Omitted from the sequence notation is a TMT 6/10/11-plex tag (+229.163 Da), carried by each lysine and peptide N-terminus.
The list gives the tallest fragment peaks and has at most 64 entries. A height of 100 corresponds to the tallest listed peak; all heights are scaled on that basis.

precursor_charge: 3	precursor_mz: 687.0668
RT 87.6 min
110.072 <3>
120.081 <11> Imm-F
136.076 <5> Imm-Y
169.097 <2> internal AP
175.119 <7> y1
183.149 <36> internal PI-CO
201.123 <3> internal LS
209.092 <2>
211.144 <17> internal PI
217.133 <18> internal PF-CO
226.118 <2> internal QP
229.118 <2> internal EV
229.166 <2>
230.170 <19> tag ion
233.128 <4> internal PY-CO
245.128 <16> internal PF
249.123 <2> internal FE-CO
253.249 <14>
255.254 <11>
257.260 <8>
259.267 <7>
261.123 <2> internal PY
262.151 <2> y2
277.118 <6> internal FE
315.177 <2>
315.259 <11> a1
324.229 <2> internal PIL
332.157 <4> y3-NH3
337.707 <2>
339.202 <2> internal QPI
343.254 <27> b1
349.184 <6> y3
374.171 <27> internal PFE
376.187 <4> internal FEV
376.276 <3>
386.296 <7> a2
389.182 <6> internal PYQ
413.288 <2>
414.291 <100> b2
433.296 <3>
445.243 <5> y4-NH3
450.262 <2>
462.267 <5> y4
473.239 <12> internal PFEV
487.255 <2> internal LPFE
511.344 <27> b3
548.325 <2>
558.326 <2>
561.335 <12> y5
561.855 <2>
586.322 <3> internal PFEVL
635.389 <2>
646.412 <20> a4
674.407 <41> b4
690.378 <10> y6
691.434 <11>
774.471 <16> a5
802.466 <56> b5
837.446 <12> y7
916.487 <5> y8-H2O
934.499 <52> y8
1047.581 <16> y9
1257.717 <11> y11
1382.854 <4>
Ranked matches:
  LAPYQPILPFEVLSSR - near certain
Molecular formula: C95[13C]4H156N21[15N]O25; Calculated mass: 2058.1717 Da; Precursor error: +3.4 ppm; Backbone bonds with an ion: 14 of 15; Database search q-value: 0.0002

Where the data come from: Species: Lathyrus oleraceus subsp. oleraceus. Conditions of this sample: material: seed protein isolate. Proteins were cut into peptides with trypsin. Analysis was carried out on Q Exactive.